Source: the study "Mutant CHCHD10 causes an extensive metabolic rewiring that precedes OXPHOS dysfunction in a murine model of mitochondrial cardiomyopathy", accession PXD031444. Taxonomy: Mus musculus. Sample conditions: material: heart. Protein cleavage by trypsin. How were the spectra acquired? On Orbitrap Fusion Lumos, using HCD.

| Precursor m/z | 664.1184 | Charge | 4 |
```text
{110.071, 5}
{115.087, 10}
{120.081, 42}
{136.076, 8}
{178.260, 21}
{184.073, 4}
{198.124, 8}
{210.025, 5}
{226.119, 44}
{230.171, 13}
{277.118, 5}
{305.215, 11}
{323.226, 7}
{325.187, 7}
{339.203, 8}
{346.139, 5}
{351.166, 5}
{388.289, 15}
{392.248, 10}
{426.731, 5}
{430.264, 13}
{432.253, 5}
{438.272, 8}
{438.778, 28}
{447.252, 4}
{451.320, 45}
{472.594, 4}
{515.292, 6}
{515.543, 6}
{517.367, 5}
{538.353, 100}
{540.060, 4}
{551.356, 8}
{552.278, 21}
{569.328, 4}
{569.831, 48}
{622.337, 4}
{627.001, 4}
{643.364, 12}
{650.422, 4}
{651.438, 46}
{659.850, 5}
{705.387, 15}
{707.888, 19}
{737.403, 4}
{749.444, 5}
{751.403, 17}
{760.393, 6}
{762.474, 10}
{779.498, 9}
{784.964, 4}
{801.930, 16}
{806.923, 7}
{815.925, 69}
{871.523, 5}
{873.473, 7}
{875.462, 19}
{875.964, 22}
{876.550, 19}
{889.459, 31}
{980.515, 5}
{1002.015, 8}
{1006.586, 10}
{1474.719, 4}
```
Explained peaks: 451.320 = y1 +K[TMTpro], 538.353 = y2 +S, 651.438 = y3 +I, 779.498 = y4 +Q, 876.550 = y5 +P, 438.778 = y5^2, 392.248 = b1 +[TMTpro]-S, 552.278 = b2 +C[Carbamidomethyl], 569.831 = b5^2 +PGK[TMTpro], 643.364 = b6^2 +F, 707.888 = b7^2 +E, 751.403 = b8^2 +S, 815.925 = b9^2 +E, 889.459 = b10^2 +F, 1002.015 = b12^2 +PQ, 762.474 = y4-17, 430.264 = y5-17^2, 1006.586 = y6-17, 806.923 = b9-18^2, 198.124 = int(PQ-28), 226.119 = int(PQ), 277.118 = int(FE), 339.203 = int(PQI), 120.081 = immonium F, 305.215 = whole tag
Top hit: [TMTpro]-SC[Carbamidomethyl]PGK[TMTpro]FESEFPQISK[TMTpro]
Reliability: high
Could also be: none in contention
Calculated monoisotopic mass: 2652.4403 Da; Protein match: Histidine-rich glycoprotein (Hrg, Q9ESB3); Protein positions: 503-517